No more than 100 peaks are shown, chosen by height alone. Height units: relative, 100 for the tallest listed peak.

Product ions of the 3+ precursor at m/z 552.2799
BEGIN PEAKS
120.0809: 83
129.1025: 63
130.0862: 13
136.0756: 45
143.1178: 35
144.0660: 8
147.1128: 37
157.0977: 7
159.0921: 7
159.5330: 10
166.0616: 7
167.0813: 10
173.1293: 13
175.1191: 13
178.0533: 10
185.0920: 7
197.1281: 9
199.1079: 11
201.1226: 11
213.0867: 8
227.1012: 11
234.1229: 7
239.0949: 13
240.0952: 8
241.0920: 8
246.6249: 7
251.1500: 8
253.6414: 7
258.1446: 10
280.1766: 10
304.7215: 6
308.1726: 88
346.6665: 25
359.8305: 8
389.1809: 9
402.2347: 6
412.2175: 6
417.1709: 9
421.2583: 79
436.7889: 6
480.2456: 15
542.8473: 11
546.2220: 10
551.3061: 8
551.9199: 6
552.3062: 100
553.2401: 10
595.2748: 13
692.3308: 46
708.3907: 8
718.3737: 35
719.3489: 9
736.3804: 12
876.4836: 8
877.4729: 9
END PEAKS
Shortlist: {"[Carbamidomethyl]-IHIMPSLNPDGFEK": "possible", "IH[Carbamidomethyl]IMPSLNPDGFEK": "unlikely"}
The fragments leave the site open.
Assigned peaks under the best match: 120.0809 F immonium, 129.1025 y1-H2O, 130.0862 y1-NH3, 143.1178 a1, 147.1128 y1, 157.0977 int. PS-CO, 167.0813 int. PS-H2O, 173.1293 int. SL-CO, 185.0920 int. PS, 201.1226 int. SL, 213.0867 int. PD, 251.1500 int. HI, 258.1446 y2-H2O, 280.1766 a2, 308.1726 b2, 346.6665 y6++, 412.2175 int. PSLN, 421.2583 b3, 480.2456 y4, 546.2220 int. PDGFE, 595.2748 y5, 692.3308 y6, 708.3907 a6, 718.3737 b6-H2O, 736.3804 b6

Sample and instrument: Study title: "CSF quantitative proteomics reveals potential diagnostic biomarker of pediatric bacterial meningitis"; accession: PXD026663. Derived from Homo sapiens. Cleavage enzyme: trypsin. Measured on Q Exactive. Fragment peaks have been charge-reduced to 1+ wherever their charge could be determined.